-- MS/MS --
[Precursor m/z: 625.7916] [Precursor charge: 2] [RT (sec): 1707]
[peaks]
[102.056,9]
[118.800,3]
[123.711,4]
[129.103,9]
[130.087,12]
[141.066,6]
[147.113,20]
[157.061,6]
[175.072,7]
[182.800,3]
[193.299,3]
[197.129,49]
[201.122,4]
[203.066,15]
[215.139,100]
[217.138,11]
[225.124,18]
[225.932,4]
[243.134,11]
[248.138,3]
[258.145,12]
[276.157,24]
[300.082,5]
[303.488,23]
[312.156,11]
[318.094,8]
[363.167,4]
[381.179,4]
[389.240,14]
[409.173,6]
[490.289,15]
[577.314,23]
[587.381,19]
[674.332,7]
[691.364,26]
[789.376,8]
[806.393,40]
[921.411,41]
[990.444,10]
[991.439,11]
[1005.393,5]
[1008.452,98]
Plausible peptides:
#1 ELSDDNSTIEK | near certain
Molecular formula: C50H83N13O24
Monoisotopic mass: 1249.5674 Da
Mass error: +1.0 ppm
Intensity explained: 77%
Cleavages seen: 9 of 10
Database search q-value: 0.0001
Protein match: GH01724p (p47, Q7K3Z3)
Residues: 384-394
Order not fixed by the main ion series: E1-L2
Annotation:
* 102.056 = a1
* 129.103 = y1-H2O
* 130.087 = y1-NH3
* 147.113 = y1
* 175.072 = internal SD-CO
* 201.122 = internal LS
* 203.066 = internal SD
* 215.139 = a2
* 225.124 = b2-H2O
* 243.134 = b2
* 258.145 = y2-H2O
* 276.157 = y2
* 300.082 = internal SDD-H2O
* 312.156 = b3-H2O
* 318.094 = internal SDD
* 389.240 = y3
* 490.289 = y4
* 577.314 = y5
* 674.332 = y6-NH3
* 691.364 = y6
* 806.393 = y7
* 921.411 = y8
* 990.444 = y9-H2O
* 991.439 = y9-H2O+i
* 1008.452 = y9

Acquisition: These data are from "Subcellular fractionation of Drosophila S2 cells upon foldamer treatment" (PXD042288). The biological material was derived from Drosophila melanogaster. Recorded for this sample: material: cultured cells; medium: Schneider's Drosophila medium; time: 48 h. The proteins were cleaved with trypsin. Tandem mass spectra were obtained on Q Exactive HF by means of HCD fragmentation.